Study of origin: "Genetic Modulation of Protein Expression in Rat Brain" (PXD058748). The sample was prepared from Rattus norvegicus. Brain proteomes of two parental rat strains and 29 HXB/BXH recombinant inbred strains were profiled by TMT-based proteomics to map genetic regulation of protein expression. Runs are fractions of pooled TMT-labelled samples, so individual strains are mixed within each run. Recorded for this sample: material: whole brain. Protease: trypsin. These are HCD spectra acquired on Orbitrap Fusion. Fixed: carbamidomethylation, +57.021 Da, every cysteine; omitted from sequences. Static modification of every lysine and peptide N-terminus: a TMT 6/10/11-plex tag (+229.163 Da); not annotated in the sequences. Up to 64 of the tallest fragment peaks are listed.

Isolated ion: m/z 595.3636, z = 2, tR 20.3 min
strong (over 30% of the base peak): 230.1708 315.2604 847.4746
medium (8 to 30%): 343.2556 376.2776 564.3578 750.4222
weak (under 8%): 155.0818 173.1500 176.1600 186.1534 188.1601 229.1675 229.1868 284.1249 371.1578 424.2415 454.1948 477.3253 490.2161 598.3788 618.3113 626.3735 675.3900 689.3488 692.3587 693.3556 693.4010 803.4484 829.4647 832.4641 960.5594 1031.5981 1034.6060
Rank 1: IPGESTK (prob. 0.99)
Share of listed intensity explained: 86%
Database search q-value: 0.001
Source protein: Omega-amidase NIT2 (Nit2, Q497B0)
Residues: 61-67
Order not shown by the fragments: none
Peak assignments: 155.0818 [internal PG], 230.1708 [cleaved tag], 284.1249 [internal PGE], 315.2604 [a1], 343.2556 [b1], 371.1578 [internal PGES], 376.2776 [y1], 424.2415 [y6++], 477.3253 [y2], 564.3578 [y3], 598.3788 [a4], 626.3735 [b4], 675.3900 [y4-H2O], 693.4010 [y4], 750.4222 [y5], 829.4647 [y6-H2O], 847.4746 [y6]